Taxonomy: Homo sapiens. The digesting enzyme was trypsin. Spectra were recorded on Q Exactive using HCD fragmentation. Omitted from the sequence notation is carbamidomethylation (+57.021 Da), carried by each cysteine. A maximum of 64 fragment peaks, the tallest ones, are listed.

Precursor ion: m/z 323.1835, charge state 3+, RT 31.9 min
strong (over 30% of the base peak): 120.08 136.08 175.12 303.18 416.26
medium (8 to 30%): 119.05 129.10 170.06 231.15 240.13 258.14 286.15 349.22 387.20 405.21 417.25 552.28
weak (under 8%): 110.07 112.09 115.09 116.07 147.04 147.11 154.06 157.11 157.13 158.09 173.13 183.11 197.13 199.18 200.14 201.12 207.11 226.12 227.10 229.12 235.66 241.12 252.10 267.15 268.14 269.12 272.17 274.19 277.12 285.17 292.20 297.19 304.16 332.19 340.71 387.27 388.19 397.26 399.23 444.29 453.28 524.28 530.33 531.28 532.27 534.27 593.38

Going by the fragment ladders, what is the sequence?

For precursor m/z 323.1835 and charge 3+: neutral mass 966.529 Da.

Starting from water plus a proton (19.018), the y series reads from the C-terminus:
y1 175.12: +156.10 = R
y2 303.18: +128.06 = Q
y3 416.26: +113.08 = L/I
Step from the final y ion to the whole peptide (MH+): 551.28 = an unread stretch

b series from the N-terminal end, starting value H+ (1.007):
b2 258.14: +257.13 = possibly A + W, or E + K, or R + T (order not shown)
b3 405.21: +147.07 = F
b4 552.28: +147.07 = F
Beyond the last b ion, up to the whole peptide (MH+, less water): 397.25 = an unread stretch

Result: [257.13 Da]FFLQR, incomplete where a mass is shown. Leu and Ile weigh the same, so both are written L.

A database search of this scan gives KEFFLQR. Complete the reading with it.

257.13: KE, 257.138 by calculation
Calculated mass 966.529 Da; observed 966.529 Da.

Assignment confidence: 99%
Annotated peaks:
112.09 → immonium R-NH3
120.08 → immonium F
157.11 → y1-H2O
158.09 → y1-NH3
175.12 → y1
240.13 → b2-H2O
241.12 → b2-NH3
258.14 → b2
277.12 → int(EF)
285.17 → y2-H2O
286.15 → y2-NH3
303.18 → y2
387.20 → b3-H2O
399.23 → y3-NH3
405.21 → b3
416.26 → y3
524.28 → a4
534.27 → b4-H2O
552.28 → b4